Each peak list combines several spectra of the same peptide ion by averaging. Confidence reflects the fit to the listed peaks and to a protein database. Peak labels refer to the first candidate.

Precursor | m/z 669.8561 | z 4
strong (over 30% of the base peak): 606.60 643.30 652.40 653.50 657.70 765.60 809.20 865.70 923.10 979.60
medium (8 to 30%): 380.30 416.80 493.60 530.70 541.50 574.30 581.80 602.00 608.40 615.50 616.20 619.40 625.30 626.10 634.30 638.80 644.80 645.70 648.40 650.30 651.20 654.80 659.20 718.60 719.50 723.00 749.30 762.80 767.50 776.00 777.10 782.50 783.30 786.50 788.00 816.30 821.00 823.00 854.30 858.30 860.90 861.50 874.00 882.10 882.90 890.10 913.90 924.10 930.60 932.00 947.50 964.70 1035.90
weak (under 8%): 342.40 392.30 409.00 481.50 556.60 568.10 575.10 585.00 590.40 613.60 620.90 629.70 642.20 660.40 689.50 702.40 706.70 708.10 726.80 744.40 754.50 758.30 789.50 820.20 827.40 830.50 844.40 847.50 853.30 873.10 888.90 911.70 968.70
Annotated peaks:
392.30: y3 +C(+57.02)GR
634.30: y5 +EL
749.30: y6 +D
652.40: y11^2
765.60: y13^2 +PE
809.20: y14^2 +S
865.70: y15^2 +I
923.10: y16^2 +D
979.60: y17^2 +L
380.30: b4
606.60: b6 +LI
719.50: b7 +L
416.80: b8^2 +L
947.50: b9 +D
964.70: b18^2
702.40: b7-NH3
Best hit: HGANLILLDISPEIEKLADELC(+57.02)GR
P(correct): 0.99
Modified residues: carbamidomethylation on C22 | Share of listed intensity explained: 35% | Cleavages seen: 11 of 23 | From protein: Oxidoreductase UcpA (ucpA, P37440) | Position in protein: 29-52

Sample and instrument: Organism: Escherichia coli. Fragment ions were generated by CID. Fragment masses are of low resolution, good to about 0.5 m/z.